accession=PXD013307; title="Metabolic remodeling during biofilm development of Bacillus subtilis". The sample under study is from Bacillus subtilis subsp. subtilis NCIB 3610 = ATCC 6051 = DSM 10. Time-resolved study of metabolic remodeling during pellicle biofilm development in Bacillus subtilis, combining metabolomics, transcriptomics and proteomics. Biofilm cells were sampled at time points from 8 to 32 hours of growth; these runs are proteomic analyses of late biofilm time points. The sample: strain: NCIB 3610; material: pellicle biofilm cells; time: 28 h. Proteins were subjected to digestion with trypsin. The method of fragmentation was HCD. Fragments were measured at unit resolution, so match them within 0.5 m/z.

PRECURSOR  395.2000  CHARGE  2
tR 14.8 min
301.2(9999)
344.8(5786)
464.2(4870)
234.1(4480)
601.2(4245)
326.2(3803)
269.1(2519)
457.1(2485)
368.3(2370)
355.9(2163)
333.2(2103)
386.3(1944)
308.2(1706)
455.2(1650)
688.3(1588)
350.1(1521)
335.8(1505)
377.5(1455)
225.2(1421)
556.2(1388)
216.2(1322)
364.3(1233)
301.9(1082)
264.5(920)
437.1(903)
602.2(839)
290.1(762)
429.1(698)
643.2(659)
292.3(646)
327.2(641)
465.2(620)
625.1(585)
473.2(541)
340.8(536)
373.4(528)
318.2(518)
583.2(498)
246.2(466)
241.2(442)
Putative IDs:
1. TSHMVSK (99%)
Chemical formula: C32H56N10O11S
From protein: Uncharacterized protein YneT (yneT, Q45065)
Location: 31-37
Organism: Bacillus subtilis
Measured neutral mass: 788.385 Da
Peak labels:
301.2 y5++
344.8 y6++
464.2 y4+
234.1 y2+
601.2 y5+
326.2 b3+
457.1 b4+
333.2 y3+
386.3 p-H2O++
308.2 b3-H2O+
688.3 y6+
556.2 b5+
602.2 y5+ iso1
429.1 a4+
643.2 b6+
465.2 y4+ iso1
625.1 b6-H2O+
583.2 y5-H2O+